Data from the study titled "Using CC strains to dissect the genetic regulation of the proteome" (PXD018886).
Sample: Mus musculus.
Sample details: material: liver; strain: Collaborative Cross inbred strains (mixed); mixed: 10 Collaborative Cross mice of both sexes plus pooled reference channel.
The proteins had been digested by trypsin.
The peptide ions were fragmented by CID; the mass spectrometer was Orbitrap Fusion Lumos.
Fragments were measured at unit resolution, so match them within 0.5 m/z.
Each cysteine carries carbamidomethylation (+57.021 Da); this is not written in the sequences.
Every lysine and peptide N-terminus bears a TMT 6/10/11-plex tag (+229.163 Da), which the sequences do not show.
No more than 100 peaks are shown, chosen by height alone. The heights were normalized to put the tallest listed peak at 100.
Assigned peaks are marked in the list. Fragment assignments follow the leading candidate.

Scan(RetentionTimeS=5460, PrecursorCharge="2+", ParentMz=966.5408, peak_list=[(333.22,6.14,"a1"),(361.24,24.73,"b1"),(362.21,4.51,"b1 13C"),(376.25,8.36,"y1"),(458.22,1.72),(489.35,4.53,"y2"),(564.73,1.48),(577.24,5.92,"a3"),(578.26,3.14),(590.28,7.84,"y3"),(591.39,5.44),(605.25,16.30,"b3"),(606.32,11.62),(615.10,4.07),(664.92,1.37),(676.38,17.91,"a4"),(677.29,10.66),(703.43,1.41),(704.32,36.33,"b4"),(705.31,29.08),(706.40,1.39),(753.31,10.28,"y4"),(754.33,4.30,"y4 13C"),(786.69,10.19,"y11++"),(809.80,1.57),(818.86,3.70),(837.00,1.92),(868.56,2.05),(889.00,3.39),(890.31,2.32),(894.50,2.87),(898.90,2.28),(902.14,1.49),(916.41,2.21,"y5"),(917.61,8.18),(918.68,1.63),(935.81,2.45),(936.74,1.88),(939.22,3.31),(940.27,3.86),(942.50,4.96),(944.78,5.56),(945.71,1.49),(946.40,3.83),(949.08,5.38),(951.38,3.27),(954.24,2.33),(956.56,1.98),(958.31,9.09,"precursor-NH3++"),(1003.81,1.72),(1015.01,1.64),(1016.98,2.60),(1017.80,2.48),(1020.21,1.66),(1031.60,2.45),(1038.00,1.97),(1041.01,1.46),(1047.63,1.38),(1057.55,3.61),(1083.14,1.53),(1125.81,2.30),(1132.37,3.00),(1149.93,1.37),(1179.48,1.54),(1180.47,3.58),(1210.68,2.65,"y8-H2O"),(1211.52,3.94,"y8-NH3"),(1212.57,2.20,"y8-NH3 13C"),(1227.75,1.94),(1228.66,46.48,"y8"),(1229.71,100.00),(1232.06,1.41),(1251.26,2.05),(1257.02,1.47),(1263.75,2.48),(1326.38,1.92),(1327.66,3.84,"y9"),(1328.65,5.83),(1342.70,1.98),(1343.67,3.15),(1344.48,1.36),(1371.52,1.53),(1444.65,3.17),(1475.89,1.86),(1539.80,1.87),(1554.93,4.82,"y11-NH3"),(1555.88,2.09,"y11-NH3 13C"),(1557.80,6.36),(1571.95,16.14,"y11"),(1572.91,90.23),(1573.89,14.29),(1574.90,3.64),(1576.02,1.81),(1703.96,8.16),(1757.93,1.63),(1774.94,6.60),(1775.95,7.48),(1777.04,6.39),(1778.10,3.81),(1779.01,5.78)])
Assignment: MPFVPTNYYTLK
Assignment confidence: 99%
Other possibilities: none found
Molecular formula: C87[13C]8H144N16[15N]2O22S
Calculated monoisotopic mass: 1931.0632 Da
Mass error: +2.0 ppm
Share of listed intensity explained: 35%
Bonds covered: 8 of 11
Protein's organism: Mus musculus
Observed mass: 1931.067 Da
Order not fixed by the main ion series: P2-F3, P5-N7